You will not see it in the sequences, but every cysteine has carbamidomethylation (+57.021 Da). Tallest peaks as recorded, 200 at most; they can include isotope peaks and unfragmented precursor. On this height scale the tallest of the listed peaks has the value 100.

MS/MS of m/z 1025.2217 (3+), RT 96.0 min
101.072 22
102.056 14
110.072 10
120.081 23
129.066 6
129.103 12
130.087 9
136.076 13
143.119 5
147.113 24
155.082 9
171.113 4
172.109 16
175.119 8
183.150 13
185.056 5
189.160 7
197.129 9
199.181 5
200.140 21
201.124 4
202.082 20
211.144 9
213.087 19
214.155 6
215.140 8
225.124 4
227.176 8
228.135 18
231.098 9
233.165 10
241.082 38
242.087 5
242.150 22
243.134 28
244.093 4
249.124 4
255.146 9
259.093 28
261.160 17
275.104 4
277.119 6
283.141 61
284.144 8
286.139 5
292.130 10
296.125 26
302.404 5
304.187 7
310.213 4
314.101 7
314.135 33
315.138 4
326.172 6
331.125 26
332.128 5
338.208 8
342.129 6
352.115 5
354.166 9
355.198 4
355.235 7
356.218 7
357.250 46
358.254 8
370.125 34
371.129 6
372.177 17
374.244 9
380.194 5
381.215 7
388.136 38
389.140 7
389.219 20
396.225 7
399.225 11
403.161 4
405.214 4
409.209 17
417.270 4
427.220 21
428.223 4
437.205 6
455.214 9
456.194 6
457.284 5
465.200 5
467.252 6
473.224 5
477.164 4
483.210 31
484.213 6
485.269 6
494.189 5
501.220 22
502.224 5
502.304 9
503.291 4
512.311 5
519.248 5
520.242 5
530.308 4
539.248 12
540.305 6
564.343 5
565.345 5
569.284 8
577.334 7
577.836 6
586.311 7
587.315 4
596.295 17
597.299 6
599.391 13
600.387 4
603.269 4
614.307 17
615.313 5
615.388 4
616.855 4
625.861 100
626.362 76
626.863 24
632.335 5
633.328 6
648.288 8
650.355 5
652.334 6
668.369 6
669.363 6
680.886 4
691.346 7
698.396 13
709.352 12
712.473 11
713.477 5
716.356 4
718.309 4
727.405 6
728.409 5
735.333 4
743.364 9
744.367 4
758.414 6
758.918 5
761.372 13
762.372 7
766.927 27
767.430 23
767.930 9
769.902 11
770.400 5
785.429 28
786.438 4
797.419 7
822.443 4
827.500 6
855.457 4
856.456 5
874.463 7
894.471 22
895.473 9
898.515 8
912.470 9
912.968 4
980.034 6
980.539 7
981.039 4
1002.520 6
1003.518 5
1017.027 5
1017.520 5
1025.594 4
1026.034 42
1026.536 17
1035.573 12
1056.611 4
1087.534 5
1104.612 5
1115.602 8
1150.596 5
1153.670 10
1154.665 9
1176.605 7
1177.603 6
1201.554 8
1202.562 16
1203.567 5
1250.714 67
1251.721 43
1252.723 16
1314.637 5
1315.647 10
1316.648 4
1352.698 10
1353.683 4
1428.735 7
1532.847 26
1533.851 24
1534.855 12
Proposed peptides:
1) EEELLFLQLPDTLPGQPPTQDIK[GG]PIK (prob. 99%)
Formula: C140H225N33O44
Explained intensity: 66%
Bonds covered: 18 of 25
Observed mass: 3072.643 Da
Assigned peaks: y(1) = 147.113; y(3) = 357.250; y(4) = 599.391; y(5) = 712.473; y(6) = 827.500; y(8) = 1056.611; y(9) = 1153.670; y(9)^2 = 577.334; y(10) = 1250.714; y(10)^2 = 625.861; y(13) = 1532.847; y(13)^2 = 766.927; y(17)^2 = 980.034; b(2) = 259.093; b(3) = 388.136; b(4) = 501.220; b(5) = 614.307; b(6) = 761.372; b(7) = 874.463; b(8) = 1002.520; b(9) = 1115.602; b(12) = 1428.735; y(1)-18 = 129.103; y(1)-17 = 130.087; y(10)-18^2 = 616.855; y(11)-18^2 = 680.886; y(13)-17^2 = 758.414; b(2)-18 = 241.082; b(3)-18 = 370.125; b(4)-18 = 483.210; b(5)-18 = 596.295; b(6)-18 = 743.364; a(1) = 102.056; a(2) = 231.098; a(4) = 473.224; a(5) = 586.311; PG internal = 155.082; LP-28 internal = 183.150; TL-18 internal = 197.129; LL-28 internal = 199.181; LP internal = 211.144; PD internal = 213.087; LQ-28 internal = 214.155; TL internal = 215.140; EL-18 internal = 225.124; LL internal = 227.176; LF-28 internal = 233.165; LQ internal = 242.150; EL internal = 243.134; QD internal = 244.093; LF internal = 261.160; PGQ internal = 283.141; PDT-18 internal = 296.125; PDT internal = 314.135; LPD internal = 326.172; ELL-18 internal = 338.208; EEL-18 internal = 354.166; LQL internal = 355.235; ELL internal = 356.218; EEL internal = 372.177; LLF internal = 374.244; PGQP internal = 380.194; FLQ internal = 389.219; LPGQ internal = 396.225; LPDT internal = 427.220; LFLQ internal = 502.304; ELLF internal = 503.291; PPTQD internal = 539.248; PPTQDI internal = 652.334; PTQDIK[GG] internal = 797.419; Q immonium = 101.072; F immonium = 120.081; b(2)-18 iso1 = 242.087; PGQ internal iso1 = 284.144; PDT internal iso1 = 315.138; y(3) iso1 = 358.254; b(3)-18 iso1 = 371.129; b(3) iso1 = 389.140; LPDT internal iso1 = 428.223; b(4)-18 iso1 = 484.213; b(4) iso1 = 502.224; y(9)^2 iso1 = 577.836; a(5) iso1 = 587.315; b(5)-18 iso1 = 597.299; b(5) iso1 = 615.313; y(10)^2 iso1 = 626.362; y(10)^2 iso2 = 626.863; y(5) iso1 = 713.477; b(6)-18 iso1 = 744.367; y(13)-17^2 iso1 = 758.918; b(6) iso1 = 762.372; y(13)^2 iso1 = 767.430; y(13)^2 iso2 = 767.930; y(17)^2 iso1 = 980.539; y(17)^2 iso2 = 981.039; b(8) iso1 = 1003.518; y(9) iso1 = 1154.665; y(10) iso1 = 1251.721; y(10) iso2 = 1252.723; y(13) iso1 = 1533.851; y(13) iso2 = 1534.855

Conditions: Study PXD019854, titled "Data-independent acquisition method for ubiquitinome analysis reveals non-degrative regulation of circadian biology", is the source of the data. The sample was sourced from Homo sapiens. Sample details: strain: U2OS; material: cells; treatment: MG132 (proteasome inhibitor); dose: 10 µM; time: 4 h; medium: DMEM with 10% fetal bovine serum; extract: diGly (K-ε-GG) antibody enrichment; fraction: pool P1. Enzymatic digestion was performed using trypsin. Instrument: Q Exactive (fragmentation by HCD).